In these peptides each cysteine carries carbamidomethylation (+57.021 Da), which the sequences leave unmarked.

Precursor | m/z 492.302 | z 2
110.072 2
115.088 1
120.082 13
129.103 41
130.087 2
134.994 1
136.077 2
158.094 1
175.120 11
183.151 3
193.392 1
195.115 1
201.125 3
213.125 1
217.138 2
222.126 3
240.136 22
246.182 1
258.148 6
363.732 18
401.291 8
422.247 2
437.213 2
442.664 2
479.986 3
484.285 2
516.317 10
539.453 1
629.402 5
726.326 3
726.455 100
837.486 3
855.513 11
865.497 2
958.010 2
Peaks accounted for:
y1+ 175.120
y3+ 401.291
y4+ 516.317
y5+ 629.402
y6+ 726.455
y6++ 363.732
b2+ 258.148
y1-NH3+ 158.094
y7-H2O+ 837.486
b2-H2O+ 240.136
Putative IDs:
  KQ(+0.98)PLDLIR - 99%
PTMs: deamidation on Q2
Calculated mass: 982.5811 Da
Intensity explained: 63%
Backbone bonds with an ion: 5 of 7
Protein's organism: Homo sapiens
Order not fixed by the main ion series: K1-Q2

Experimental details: Sample source (organism): Homo sapiens. Proteolytic enzyme: trypsin. The peptide ions were fragmented by HCD.